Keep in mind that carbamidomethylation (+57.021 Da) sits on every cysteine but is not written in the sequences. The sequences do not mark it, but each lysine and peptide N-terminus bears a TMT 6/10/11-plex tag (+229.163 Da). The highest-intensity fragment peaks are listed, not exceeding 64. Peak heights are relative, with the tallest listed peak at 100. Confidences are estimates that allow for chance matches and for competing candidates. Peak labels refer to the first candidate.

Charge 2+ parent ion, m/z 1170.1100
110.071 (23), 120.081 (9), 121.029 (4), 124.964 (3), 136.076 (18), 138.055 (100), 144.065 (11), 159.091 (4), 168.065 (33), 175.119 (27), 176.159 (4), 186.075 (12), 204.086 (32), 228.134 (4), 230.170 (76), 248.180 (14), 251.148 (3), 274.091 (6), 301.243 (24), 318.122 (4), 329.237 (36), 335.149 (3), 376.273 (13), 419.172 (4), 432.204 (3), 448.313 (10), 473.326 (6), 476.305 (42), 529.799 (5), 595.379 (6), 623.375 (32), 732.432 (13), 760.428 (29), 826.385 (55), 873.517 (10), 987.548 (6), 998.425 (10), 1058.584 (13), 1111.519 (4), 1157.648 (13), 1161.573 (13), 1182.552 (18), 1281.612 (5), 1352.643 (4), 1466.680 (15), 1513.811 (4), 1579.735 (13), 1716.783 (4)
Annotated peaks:
y1 +R: 175.119
y2 +C: 335.149
y7: 826.385
y9 +GD: 998.425
y10 +L: 1111.519
y11 +A: 1182.552
y12 +V: 1281.612
y13 +A: 1352.643
y14 +N: 1466.680
b1 +V: 329.237
b2 +F: 476.305
b3 +F: 623.375
b4 +H: 760.428
b5 +L: 873.517
b6 +N: 987.548
b7 +A: 1058.584
b8 +V: 1157.648
b12: 1513.811
y2-NH3: 318.122
y3-NH3: 419.172
a1: 301.243
a2: 448.313
a3: 595.379
a4: 732.432
precursor-NH3++: 1161.573
int LN: 228.134
int HL: 251.148
imm H: 110.071
imm F: 120.081
imm Y: 136.076
whole tag: 230.170
Proposed sequence: VFFHLNAVALGDGGLYTCR
Confidence: 0.99
PTMs: only the fixed ones
Calculated mass: 2338.2095 Da
Precursor error: -1.7 ppm
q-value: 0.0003

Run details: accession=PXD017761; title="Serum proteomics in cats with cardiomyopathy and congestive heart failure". The sample material stems from Felis catus. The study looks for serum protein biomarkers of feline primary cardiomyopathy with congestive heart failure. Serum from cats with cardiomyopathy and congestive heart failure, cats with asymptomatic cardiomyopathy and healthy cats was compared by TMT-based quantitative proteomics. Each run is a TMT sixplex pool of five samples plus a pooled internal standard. Protein digestion was performed with trypsin. The instrument was Q Exactive.